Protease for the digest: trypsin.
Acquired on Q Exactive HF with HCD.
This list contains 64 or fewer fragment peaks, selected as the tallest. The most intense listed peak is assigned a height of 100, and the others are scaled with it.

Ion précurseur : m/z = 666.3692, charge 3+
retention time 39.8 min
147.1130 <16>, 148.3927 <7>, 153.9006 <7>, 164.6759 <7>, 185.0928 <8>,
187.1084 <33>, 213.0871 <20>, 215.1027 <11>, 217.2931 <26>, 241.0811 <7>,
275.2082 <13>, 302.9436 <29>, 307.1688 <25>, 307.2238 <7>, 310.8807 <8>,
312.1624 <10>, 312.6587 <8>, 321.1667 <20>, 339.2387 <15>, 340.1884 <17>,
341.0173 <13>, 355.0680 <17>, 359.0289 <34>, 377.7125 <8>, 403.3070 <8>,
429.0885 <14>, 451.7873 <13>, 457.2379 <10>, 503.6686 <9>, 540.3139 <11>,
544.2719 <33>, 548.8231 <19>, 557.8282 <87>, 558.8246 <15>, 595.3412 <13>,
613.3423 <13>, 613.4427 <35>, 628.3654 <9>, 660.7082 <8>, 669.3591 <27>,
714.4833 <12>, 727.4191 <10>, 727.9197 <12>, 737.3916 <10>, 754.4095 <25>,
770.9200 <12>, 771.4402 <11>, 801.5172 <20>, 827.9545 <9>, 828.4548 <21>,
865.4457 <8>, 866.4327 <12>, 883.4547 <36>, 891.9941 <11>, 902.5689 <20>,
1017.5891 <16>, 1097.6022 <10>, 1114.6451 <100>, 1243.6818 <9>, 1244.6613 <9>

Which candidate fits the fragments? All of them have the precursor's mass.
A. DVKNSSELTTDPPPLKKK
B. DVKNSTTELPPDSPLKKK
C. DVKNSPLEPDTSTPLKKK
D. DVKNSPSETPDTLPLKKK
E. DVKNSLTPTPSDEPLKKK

C (DVKNSPLEPDTSTPLKKK). Matched ions (b and y): 12 for A, 12 for B, 23 for C, 13 for D and 12 for E.

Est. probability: 0.99
Identified fragments:
y10 1114.6451
y10++ 557.8282
b8 883.4547
y5 613.4427
a2 187.1084
b5 544.2719
b7 754.4095
internal-PD 213.0871
y8 902.5689
b6++ 321.1667
y7 801.5172
y10-H2O++ 548.8231
internal-PLE 340.1884
y9 1017.5891
y1 147.1130
internal-PLK 339.2387
y8++ 451.7873
y11-H2O++ 613.3423
y2 275.2082
b8-NH3 866.4327
y13++ M+1 727.9197
y6 714.4833
y16++ 891.9941
b2 215.1027
b4 457.2379
y13++ 727.4191
b6-H2O++ 312.1624
b7-NH3 737.3916
y11 1243.6818
y15++ 827.9545
y3 403.3070
b6-NH3++ 312.6587
b8-H2O 865.4457
b7++ 377.7125
internal-SP 185.0928
y5++ 307.2238